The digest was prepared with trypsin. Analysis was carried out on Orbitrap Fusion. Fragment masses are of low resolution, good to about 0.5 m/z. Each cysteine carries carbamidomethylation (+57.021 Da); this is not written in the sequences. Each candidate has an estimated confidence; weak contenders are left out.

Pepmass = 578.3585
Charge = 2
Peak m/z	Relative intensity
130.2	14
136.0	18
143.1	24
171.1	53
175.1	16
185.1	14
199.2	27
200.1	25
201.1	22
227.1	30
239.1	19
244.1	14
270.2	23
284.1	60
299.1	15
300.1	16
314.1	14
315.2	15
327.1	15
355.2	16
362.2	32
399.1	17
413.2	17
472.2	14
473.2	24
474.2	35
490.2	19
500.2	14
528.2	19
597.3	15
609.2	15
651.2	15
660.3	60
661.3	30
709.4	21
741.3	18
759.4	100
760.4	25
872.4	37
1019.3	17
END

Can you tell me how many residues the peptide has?
12 amino acid residues.

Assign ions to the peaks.
- a2, 143.1
- b2, 171.1
- b3, 284.1
- y4, 362.2
- y5-H2O, 472.2
- y5-NH3, 473.2
- y5, 490.2
- y7, 660.3
- y7 13C, 661.3
- y8, 759.4
- y8 13C, 760.4
- y9, 872.4

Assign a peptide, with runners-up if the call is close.
GLLLVGIQGTGK
Confidence in the match: firm
Also possible: none in contention

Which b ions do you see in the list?
b2 and b3.

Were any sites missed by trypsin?
Zero.

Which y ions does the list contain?
y4, y5, y7, y8 and y9.